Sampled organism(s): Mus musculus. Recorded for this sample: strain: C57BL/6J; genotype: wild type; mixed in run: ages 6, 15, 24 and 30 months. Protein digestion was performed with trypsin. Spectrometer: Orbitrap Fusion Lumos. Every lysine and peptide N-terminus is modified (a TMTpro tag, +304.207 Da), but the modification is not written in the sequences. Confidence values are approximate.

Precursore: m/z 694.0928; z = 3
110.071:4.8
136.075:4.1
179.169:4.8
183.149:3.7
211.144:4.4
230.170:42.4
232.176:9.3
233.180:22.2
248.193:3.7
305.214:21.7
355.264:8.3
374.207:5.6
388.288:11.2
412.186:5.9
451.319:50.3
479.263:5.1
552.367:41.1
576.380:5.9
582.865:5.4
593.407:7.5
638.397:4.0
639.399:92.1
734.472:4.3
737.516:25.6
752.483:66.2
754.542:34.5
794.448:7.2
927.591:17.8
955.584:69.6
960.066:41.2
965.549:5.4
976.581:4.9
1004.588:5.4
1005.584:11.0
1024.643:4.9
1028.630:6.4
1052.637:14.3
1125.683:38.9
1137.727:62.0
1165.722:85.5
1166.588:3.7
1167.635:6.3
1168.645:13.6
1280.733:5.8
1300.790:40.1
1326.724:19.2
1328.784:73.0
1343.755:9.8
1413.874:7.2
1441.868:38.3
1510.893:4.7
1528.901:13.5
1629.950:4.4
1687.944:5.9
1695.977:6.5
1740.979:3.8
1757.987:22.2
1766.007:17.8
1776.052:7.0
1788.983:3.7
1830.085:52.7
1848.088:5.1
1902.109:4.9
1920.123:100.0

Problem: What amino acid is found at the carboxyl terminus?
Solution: Lysine (K).

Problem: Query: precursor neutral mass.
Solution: Neutral mass: 2079.257 Da; formula: (m/z − 1.00728) × 3.

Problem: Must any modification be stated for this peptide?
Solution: Yes, it carries dioxidation on W2.

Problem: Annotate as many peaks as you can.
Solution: Y immonium (136.075), internal PL-28 (183.149), internal PL (211.144), tag ion (305.214), internal PLY (374.207), y1 (451.319), y2 (552.367), y3 (639.399), y4-18 (734.472), b1 (737.516), y4 (752.483), a2 (927.591), b2 (955.584), a3 (1024.643), y6 (1028.630), b3 (1052.637), y7 (1125.683), a4 (1137.727), b4 (1165.722), a5 (1300.790), y8-17 (1326.724), b5 (1328.784), y8 (1343.755), a6 (1413.874), b6 (1441.868), b7-18 (1510.893), b7 (1528.901), b8 (1629.950)

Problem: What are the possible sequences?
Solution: KW(+31.99)PLYLSTK (strong, 90%)

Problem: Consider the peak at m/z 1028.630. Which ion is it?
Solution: mz=1028.630; ion=y6; description=the last 6 residues (LYLSTK), charge 1+

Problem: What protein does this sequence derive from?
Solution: Isocitrate dehydrogenase [NADP], mitochondrial (Idh2, P54071), residues 243 to 251.